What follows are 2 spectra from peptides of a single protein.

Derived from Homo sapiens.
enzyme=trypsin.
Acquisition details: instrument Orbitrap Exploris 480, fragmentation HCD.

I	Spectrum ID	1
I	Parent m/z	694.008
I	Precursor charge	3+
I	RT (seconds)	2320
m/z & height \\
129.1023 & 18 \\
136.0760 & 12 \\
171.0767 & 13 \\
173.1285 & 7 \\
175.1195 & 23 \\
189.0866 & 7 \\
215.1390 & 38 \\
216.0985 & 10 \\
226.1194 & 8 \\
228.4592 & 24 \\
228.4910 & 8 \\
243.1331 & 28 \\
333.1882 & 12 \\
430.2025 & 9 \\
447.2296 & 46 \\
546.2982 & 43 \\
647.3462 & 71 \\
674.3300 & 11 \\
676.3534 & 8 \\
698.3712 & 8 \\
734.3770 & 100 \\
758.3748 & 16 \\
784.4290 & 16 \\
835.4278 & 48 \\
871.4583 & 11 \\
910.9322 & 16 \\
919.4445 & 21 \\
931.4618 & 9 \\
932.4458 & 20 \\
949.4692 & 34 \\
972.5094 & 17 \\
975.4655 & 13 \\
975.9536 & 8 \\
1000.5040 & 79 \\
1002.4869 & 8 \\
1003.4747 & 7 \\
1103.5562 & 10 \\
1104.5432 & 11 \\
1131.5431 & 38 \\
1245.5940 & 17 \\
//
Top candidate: LENARLSSEMNTSTVNSAR (confidence 0.99)
Explained peaks:
m/z 171.08: internal TS-H2O
m/z 175.12: y1
m/z 189.09: internal TS
m/z 215.14: a2
m/z 216.10: internal NT
m/z 243.13: b2
m/z 333.19: y3
m/z 430.20: y4-NH3
m/z 447.23: y4
m/z 546.30: y5
m/z 647.35: y6
m/z 734.38: y7
m/z 784.43: b7
m/z 835.43: y8
m/z 871.46: b8
m/z 910.93: y17-NH3++
m/z 919.44: y17++
m/z 931.46: y9-H2O
m/z 932.45: y9-NH3
m/z 949.47: y9
m/z 972.51: a9
m/z 1000.50: b9
m/z 1103.56: a10
m/z 1131.54: b10
m/z 1245.59: b11

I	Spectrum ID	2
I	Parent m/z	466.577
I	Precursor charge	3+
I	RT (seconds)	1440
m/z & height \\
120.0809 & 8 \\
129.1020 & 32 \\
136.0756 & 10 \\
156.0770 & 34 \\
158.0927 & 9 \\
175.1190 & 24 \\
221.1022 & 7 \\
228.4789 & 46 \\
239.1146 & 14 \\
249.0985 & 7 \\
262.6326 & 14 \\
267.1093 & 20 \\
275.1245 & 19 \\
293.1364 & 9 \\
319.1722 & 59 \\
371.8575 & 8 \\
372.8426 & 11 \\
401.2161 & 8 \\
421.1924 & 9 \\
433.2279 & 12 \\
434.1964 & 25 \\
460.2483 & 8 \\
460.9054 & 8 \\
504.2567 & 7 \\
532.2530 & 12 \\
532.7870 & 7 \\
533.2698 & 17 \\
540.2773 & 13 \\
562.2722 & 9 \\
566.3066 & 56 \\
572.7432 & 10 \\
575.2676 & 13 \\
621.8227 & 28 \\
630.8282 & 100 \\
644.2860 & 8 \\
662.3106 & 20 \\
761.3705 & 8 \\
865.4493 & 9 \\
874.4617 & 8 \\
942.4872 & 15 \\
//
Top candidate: HETRLVEVDSGR (confidence 0.99)
Explained peaks:
m/z 158.09: y1-NH3
m/z 175.12: y1
m/z 239.11: a2
m/z 249.10: b2-H2O
m/z 262.63: b4++
m/z 267.11: b2
m/z 319.17: y3
m/z 433.23: b7++
m/z 434.20: y4
m/z 460.91: parent-NH3+++
m/z 533.27: y5
m/z 540.28: b9++
m/z 566.31: y10++
m/z 621.82: y11-H2O++
m/z 630.83: y11++
m/z 662.31: y6
m/z 761.37: y7
m/z 865.45: b7
m/z 874.46: y8

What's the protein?
Lamin-B1 (LMNB1, P20700).

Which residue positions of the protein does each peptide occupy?
HETRLVEVDSGR (223-234), LENARLSSEMNTSTVNSAR (272-290).

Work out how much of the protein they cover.
31 of 586 residues; coverage 5%.